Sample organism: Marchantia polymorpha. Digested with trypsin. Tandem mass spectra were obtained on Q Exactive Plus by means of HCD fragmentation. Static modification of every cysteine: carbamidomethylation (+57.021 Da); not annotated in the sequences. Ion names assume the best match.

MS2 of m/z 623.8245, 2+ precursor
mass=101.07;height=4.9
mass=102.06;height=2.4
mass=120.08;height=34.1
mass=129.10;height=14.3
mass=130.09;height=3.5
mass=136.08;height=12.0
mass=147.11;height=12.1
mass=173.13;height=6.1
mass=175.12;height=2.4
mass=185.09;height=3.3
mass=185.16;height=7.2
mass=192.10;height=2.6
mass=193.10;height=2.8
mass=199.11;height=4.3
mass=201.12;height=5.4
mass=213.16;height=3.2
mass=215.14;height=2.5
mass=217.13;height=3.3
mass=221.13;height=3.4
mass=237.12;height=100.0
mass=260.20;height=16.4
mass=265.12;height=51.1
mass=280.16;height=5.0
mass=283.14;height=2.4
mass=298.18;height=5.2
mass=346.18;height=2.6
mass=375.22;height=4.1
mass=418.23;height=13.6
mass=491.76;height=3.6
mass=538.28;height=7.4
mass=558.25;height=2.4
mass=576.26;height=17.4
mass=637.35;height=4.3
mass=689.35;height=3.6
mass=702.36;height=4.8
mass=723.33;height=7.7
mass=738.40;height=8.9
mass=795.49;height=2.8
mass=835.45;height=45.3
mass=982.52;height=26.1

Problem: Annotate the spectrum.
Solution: 147.11 is y1 +K; 260.20 is y2 +I; 375.22 is y3 +D; 538.28 is y4 +Y; 637.35 is y5 +V; 738.40 is y6 +T; 835.45 is y7 +P; 418.23 is y7++; 982.52 is y8 +F; 491.76 is y8++; 265.12 is b2 +TY; 129.10 is y1-H2O; 130.09 is y1-NH3; 237.12 is a2; 173.13 is int(TV-CO); 199.11 is int(PT); 201.12 is int(TV); 280.16 is int(PTV-H2O); 298.18 is int(PTV); 576.26 is int(PTVYD); 689.35 is int(PTVYDI); 120.08 is F immonium; 136.08 is Y immonium

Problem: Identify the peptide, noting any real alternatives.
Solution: TYFPTVYDIK
Confidence: 99%
Close rivals: nothing close